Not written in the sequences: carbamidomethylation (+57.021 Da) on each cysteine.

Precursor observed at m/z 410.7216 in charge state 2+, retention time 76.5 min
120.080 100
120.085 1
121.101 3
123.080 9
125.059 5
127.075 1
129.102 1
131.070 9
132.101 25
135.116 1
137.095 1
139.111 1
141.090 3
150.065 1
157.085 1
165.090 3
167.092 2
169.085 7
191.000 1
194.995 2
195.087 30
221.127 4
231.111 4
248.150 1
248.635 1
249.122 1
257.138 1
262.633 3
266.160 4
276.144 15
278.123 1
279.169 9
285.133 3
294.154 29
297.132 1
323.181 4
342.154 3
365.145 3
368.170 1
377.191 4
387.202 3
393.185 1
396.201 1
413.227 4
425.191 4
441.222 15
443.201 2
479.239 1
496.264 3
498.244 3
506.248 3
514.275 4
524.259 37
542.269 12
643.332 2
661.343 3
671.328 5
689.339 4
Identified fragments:
m/z 132.101: y1 +L
m/z 279.169: y2 +F
m/z 195.087: b2 +HG
m/z 294.154: b3 +V
m/z 441.222: b4 +F
m/z 542.269: b5 +T
m/z 689.339: b6 +F
m/z 276.144: b3-H2O
m/z 524.259: b5-H2O
m/z 262.633: b5-H2O²⁺
m/z 671.328: b6-H2O
m/z 167.092: a2
m/z 266.160: a3
m/z 413.227: a4
m/z 514.275: a5
m/z 661.343: a6
m/z 221.127: internal-FT-CO
m/z 231.111: internal-FT-H2O
m/z 249.122: internal-FT
m/z 120.080: immonium F
Interpretation: HGVFTFL
P(correct): 0.95
Modified residues: none
Calculated monoisotopic mass: 819.4279 Da
Precursor error: +0.9 ppm
Matched intensity: 75%
Bonds covered: 5 of 6
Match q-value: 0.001
Protein's organism: Saccharomyces cerevisiae
Order taken from the database: H1-G2

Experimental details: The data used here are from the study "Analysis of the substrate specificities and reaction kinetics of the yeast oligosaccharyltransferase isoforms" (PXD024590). Source species: Saccharomyces cerevisiae. Sample details: strain: BY4742 derivative; material: purified oligosaccharyltransferase complex; genotype: OST3 complex only (ost6 deletion, OST3 overexpression, OST4-1D4 tag); extract: tryptic peptides, EndoH deglycosylated. Proteins were digested with trypsin. Mass spectrometer: Q Exactive. Fragmentation method: HCD.